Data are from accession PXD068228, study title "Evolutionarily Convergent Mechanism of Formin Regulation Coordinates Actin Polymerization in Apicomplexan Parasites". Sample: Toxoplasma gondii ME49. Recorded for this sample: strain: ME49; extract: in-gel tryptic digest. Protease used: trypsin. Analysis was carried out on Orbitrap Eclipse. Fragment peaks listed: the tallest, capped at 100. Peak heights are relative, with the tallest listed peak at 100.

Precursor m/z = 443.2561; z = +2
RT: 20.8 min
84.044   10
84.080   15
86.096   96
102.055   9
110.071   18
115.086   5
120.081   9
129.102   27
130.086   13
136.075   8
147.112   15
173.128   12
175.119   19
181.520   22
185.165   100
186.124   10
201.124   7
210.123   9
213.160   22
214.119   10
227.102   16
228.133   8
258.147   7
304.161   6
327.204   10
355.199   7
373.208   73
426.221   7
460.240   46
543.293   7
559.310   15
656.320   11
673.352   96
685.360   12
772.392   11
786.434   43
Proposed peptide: VLNVSPEK
Est. probability: 99%
Modified residues: none | Chemical formula: C39H68N10O13 | Share of listed intensity explained: 81% | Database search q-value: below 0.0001 | From protein: 60S ribosomal export protein NMD3 (TGME49_216480, S8EWU8) | Organism: Toxoplasma gondii | Residues the ladder does not order: P6-E7
Matched peaks: y1 at 147.112 | y3 at 373.208 | y4 at 460.240 | y5 at 559.310 | y6 at 673.352 | y7 at 786.434 | b2 at 213.160 | b3 at 327.204 | y1-H2O at 129.102 | y1-NH3 at 130.086 | y2-H2O at 258.147 | y3-H2O at 355.199 | y6-NH3 at 656.320 | a2 at 185.165 | int NV-CO at 186.124 | int NV at 214.119 | int PE at 227.102 | int LN at 228.133 | imm(E-H2O) at 84.044 | imm(K-NH3) at 84.080 | imm(L/I) at 86.096 | imm(E) at 102.055